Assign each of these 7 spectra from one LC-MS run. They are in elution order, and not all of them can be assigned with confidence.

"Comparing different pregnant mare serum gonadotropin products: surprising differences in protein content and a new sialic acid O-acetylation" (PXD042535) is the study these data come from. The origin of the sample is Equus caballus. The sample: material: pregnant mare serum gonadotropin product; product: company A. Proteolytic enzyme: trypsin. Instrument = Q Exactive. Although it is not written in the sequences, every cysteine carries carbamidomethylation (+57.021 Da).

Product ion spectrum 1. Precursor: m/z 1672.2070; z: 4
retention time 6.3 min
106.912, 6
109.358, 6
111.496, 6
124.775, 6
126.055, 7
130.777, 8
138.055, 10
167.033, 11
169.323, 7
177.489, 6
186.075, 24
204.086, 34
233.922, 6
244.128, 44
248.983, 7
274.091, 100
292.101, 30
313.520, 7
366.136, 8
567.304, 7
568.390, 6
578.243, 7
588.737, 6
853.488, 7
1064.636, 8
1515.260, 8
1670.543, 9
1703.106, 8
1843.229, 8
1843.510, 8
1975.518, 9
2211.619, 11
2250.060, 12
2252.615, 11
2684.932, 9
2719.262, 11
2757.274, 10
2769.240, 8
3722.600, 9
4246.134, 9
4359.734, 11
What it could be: unassigned

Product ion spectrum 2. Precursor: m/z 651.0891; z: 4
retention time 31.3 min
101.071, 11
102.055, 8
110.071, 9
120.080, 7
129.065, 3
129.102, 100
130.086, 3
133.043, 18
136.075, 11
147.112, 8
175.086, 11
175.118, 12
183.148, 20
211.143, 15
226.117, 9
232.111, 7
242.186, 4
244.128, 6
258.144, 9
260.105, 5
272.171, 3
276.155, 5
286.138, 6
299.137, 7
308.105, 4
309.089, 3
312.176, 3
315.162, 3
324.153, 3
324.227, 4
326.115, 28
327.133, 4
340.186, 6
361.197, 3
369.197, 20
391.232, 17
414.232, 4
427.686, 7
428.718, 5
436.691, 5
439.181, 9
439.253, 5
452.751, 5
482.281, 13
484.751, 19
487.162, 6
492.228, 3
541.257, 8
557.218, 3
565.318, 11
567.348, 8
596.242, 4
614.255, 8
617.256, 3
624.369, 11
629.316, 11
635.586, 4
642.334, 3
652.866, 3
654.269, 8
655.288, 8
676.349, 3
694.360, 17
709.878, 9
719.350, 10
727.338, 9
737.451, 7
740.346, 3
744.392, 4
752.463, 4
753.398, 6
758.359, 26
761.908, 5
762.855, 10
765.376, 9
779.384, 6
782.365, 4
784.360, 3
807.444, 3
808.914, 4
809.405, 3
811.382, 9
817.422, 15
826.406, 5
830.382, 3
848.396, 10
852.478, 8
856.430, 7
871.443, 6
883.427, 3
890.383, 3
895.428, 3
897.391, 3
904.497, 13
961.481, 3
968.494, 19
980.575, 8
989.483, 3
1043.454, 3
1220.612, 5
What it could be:
  DGLKPIIDKPPEDSQPLEM[+15.9949]LGHR (confidence 0.99)
Labelled peaks:
- Imm-Q, 101.071
- Imm-E, 102.055
- Imm-H, 110.071
- y1, 175.118
- a3, 258.144
- b3, 286.138
- y2, 312.176
- y5++, 315.162
- PPE internal, 324.153
- PII internal, 324.227
- PLE internal, 340.186
- y3, 369.197
- b4, 414.232
- PPED internal, 439.181
- PIID internal, 439.253
- y8-CH4SO++, 452.751
- y4, 482.281
- y8++, 484.751
- y14+++, 541.257
- PEDSQ internal, 557.218
- y5-CH4SO, 565.318
- PIIDK internal, 567.348
- b6, 624.369
- y5, 629.316
- PPEDSQ internal, 654.269
- y6-CH4SO, 694.360
- b13++, 709.878
- b7, 737.451
- y6-H2O, 740.346
- b14-H2O++, 744.392
- b14++, 753.398
- y6, 758.359
- y13++, 762.855
- y14-CH4SO++, 779.384
- y7-CH4SO, 807.444
- b15-NH3++, 808.914
- y14++, 811.382
- b15++, 817.422
- b8, 852.478
- y7, 871.443
- y8-CH4SO, 904.497
- y8, 968.494
- b9, 980.575
- y17++, 989.483

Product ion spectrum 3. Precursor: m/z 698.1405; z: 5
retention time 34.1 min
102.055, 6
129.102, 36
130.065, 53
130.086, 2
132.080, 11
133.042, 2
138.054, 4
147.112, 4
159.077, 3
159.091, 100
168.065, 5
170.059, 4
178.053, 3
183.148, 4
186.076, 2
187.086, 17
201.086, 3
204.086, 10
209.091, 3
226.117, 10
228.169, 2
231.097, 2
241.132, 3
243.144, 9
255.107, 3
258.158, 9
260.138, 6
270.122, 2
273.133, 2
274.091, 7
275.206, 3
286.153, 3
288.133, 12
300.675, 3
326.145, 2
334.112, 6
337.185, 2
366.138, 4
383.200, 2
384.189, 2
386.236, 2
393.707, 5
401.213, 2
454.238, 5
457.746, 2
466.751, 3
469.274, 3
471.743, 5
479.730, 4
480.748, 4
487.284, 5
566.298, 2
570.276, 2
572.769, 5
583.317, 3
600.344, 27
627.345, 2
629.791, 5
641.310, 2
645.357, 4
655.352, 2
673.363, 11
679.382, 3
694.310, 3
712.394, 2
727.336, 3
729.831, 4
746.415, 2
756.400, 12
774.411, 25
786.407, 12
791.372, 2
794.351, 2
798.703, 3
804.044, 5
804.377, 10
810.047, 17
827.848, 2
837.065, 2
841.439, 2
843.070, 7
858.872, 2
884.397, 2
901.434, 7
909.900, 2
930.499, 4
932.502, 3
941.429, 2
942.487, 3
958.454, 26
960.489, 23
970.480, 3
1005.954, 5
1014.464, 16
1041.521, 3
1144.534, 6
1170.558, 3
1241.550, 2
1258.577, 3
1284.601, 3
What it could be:
  KVGTTWTWVGTNKPLTEEAENWGDGEPNNKK (confidence 0.99)
Labelled peaks:
- Imm-E, 102.055
- y1-H2O, 129.102
- y1-NH3, 130.086
- y1, 147.112
- GT internal, 159.077
- Imm-W, 159.091
- EA internal, 201.086
- b2, 228.169
- TE internal, 231.097
- NK internal, 243.144
- WV-CO internal, 258.158
- TW-CO internal, 260.138
- TW-H2O internal, 270.122
- y2, 275.206
- WV internal, 286.153
- TW internal, 288.133
- y5++, 300.675
- PNN internal, 326.145
- b6++, 337.185
- b4, 386.236
- y7++, 393.707
- GTNK internal, 401.213
- PNNK internal, 454.238
- b5-H2O, 469.274
- b8-H2O++, 471.743
- y9++, 479.730
- b8++, 480.748
- b5, 487.284
- PLTEE internal, 570.276
- y10++, 572.769
- y5-NH3, 583.317
- y5, 600.344
- y11++, 629.791
- PLTEEA internal, 641.310
- b6-H2O, 655.352
- b6, 673.363
- y12++, 694.310
- y13++, 729.831
- a7, 746.415
- b7-H2O, 756.400
- b7, 774.411
- y7, 786.407
- y14++, 794.351
- y22+++, 810.047
- y23+++, 843.070
- y15++, 858.872
- y8, 901.434
- y9-NH3, 941.429
- b8-H2O, 942.487
- y9, 958.454
- b8, 960.489
- y18-NH3++, 1005.954
- y18++, 1014.464
- y10, 1144.534
- y11-NH3, 1241.550
- y11, 1258.577

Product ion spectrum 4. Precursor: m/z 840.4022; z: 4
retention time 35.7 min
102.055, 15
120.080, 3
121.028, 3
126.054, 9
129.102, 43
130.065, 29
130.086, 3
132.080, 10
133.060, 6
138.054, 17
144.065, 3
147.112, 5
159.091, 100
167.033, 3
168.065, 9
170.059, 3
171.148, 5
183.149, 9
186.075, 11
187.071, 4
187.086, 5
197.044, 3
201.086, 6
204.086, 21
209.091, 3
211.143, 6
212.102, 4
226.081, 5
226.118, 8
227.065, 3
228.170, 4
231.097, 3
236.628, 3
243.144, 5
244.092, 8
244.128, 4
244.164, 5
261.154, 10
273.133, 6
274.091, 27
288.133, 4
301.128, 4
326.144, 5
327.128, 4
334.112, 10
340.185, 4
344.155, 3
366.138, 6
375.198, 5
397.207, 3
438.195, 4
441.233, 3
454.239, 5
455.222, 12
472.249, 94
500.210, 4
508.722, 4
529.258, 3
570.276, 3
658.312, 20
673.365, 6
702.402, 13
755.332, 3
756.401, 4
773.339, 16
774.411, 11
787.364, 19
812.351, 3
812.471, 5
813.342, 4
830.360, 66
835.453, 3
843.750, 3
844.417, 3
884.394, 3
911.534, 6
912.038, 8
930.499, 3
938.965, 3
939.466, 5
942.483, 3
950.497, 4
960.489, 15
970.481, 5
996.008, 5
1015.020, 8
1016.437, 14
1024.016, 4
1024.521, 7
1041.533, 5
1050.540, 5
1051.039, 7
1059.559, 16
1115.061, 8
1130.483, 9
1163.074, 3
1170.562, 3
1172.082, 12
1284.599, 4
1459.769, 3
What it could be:
  KVGTTWTWVGTNKPLTEEAENWGDGEPNNK (confidence 0.99)
Labelled peaks:
- Imm-E, 102.055
- y1-H2O, 129.102
- y1-NH3, 130.086
- y1, 147.112
- Imm-W, 159.091
- GE internal, 187.071
- EA internal, 201.086
- b2-NH3, 211.143
- PN internal, 212.102
- EN-H2O internal, 226.081
- b2, 228.170
- TE internal, 231.097
- y4++, 236.628
- y2-H2O, 243.144
- EN internal, 244.092
- y2-NH3, 244.128
- y2, 261.154
- NW-CO internal, 273.133
- TW internal, 288.133
- NW internal, 301.128
- PNN internal, 326.144
- y3, 375.198
- PLTE internal, 441.233
- y4-H2O, 454.239
- y4-NH3, 455.222
- y4, 472.249
- y9-NH3++, 500.210
- y9++, 508.722
- PLTEE internal, 570.276
- y6, 658.312
- b6, 673.365
- y7-H2O, 755.332
- b7-H2O, 756.401
- y7, 773.339
- b7, 774.411
- y8-H2O, 812.351
- y8-NH3, 813.342
- y8, 830.360
- b15++, 835.453
- b22+++, 843.750
- b8-H2O, 942.483
- b17++, 950.497
- b8, 960.489
- b18++, 1015.020
- y9, 1016.437
- b19++, 1050.540
- b19++ M+1, 1051.039
- b9, 1059.559
- b20++, 1115.061
- y10, 1130.483
- b21-H2O++, 1163.074
- b21++, 1172.082
- b13, 1459.769

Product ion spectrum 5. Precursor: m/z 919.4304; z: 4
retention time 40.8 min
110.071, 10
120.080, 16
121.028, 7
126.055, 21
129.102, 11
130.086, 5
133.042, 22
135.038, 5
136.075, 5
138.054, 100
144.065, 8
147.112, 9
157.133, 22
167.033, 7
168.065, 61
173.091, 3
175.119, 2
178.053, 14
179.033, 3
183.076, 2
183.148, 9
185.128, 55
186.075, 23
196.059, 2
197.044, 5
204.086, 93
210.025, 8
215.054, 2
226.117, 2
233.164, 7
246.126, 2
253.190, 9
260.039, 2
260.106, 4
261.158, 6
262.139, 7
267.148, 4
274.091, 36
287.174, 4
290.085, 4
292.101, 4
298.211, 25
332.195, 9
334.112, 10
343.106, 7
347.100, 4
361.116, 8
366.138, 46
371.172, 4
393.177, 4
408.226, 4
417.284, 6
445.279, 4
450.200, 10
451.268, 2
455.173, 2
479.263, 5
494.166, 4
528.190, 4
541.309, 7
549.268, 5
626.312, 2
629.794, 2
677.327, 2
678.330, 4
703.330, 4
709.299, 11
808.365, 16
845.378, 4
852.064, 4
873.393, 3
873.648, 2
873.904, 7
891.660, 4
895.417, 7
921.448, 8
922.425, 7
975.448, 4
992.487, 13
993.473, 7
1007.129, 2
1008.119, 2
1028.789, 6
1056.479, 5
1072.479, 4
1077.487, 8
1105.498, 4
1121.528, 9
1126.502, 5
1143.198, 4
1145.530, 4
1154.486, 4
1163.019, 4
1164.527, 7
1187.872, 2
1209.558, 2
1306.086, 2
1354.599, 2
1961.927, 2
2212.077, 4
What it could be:
  IALFFCADKANVTEEQM[+15.9949]REFHEAIVCVGMDK (confidence 0.99)
Labelled peaks:
- Imm-H, 110.071
- Imm-F, 120.080
- y1-H2O, 129.102
- y1-NH3, 130.086
- Imm-C(cam), 133.042
- y1, 147.112
- a2, 157.133
- b2, 185.128
- y2, 262.139
- b3, 298.211
- ALF internal, 332.195
- CAD internal, 347.100
- y3, 393.177
- LFF internal, 408.226
- a4, 417.284
- b4, 445.279
- y4, 450.200
- FFC internal, 455.173
- ALFF internal, 479.263
- FCAD internal, 494.166
- y5, 549.268
- b11++, 626.312
- y11++, 629.794
- y12++, 703.330
- y6, 709.299
- y7, 808.365
- b21+++, 852.064
- y8, 921.448
- y9, 992.487
- y27+++, 1077.487
- y10, 1121.528
- y28+++, 1126.502
- y19++, 1163.019
- y30+++, 1187.872

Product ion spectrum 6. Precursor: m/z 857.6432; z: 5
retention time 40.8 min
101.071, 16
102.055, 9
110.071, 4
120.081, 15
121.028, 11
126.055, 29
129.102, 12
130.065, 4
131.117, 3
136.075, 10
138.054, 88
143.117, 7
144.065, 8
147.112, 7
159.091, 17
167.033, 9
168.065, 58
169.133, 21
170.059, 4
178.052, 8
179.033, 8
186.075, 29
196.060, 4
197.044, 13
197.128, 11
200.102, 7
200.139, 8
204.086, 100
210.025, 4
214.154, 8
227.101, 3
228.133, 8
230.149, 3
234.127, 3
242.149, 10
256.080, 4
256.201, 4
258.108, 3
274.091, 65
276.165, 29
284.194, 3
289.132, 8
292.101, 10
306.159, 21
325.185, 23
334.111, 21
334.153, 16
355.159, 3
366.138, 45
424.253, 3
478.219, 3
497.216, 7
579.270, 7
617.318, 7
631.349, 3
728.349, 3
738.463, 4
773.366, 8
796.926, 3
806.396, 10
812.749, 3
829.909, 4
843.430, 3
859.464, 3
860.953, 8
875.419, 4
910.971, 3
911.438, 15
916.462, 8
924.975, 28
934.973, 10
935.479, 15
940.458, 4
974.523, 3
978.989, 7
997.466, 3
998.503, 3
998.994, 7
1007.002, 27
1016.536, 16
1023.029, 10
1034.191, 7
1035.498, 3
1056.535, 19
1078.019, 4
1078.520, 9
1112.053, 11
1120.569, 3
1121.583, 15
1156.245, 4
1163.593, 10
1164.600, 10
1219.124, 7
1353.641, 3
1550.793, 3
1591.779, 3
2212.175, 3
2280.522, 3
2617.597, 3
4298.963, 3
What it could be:
  LQTKDFQLFKDGVAQEPVQVGSPTIEHQFPLGAVTSDTR (confidence 0.90)
Labelled peaks:
- Imm-Q, 101.071
- Imm-E, 102.055
- Imm-H, 110.071
- Imm-F, 120.081
- a2, 214.154
- GVA internal, 228.133
- b2, 242.149
- y2, 276.165
- b3-H2O, 325.185
- QEP internal, 355.159
- PVQV internal, 424.253
- y4, 478.219
- y5, 579.270
- y8, 806.396
- y23+++, 812.749
- b7-H2O, 843.430
- b16-NH3++, 916.462
- b16++, 924.975
- y17++, 934.973
- y17++ M+1, 935.479
- b8, 974.523
- b27+++, 998.503
- y19++, 1007.002
- y10, 1016.536
- b18++, 1023.029
- y20++, 1056.535
- y21-NH3++, 1112.053
- y21++, 1120.569
- b9, 1121.583
- y11, 1163.593
- y11 M+1, 1164.600

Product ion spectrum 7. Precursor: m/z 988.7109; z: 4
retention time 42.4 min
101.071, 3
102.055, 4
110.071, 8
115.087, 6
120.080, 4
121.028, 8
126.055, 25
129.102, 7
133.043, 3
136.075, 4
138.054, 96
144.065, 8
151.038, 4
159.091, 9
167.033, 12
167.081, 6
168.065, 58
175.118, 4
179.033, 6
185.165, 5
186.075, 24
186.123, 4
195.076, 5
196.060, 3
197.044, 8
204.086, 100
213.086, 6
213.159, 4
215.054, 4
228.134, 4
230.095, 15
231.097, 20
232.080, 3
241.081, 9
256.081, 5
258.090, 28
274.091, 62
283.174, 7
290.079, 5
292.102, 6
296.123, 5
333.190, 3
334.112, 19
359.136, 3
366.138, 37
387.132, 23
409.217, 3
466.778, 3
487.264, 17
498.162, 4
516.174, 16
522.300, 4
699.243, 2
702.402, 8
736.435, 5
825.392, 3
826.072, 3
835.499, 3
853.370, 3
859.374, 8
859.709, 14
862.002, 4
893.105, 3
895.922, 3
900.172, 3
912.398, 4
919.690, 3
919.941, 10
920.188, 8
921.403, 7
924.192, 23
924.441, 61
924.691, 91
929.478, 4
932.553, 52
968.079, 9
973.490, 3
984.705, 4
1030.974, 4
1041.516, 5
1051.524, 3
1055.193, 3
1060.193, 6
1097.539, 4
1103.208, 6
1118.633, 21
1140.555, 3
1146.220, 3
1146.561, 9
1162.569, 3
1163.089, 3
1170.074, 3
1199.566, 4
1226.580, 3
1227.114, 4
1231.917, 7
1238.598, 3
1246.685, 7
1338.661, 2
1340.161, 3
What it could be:
  EEPCEEGGFLQSLHTHQDTQGTSHQWPVTILSFR (confidence 0.99)
Labelled peaks:
- Imm-Q, 101.071
- a1, 102.055
- Imm-H, 110.071
- Imm-F, 120.080
- Imm-C(cam), 133.043
- Imm-W, 159.091
- y1, 175.118
- a2, 231.097
- b2-H2O, 241.081
- y3, 409.217
- y8++, 466.778
- b4-H2O, 498.162
- b4, 516.174
- y4, 522.300
- y6, 736.435
- y21+++, 826.072
- y7, 835.499
- y32++++, 924.192
- y32++++ M+1, 924.441
- y32++++ M+2, 924.691
- y16++, 929.478
- y8, 932.553
- y28+++, 1060.193
- y29+++, 1103.208
- y9, 1118.633
- y30+++, 1146.220
- y30+++ M+1, 1146.561
- y20++, 1170.074
- y31+++, 1199.566
- y32+++, 1231.917
- y21++, 1238.598
- y10, 1246.685
- y23++, 1338.661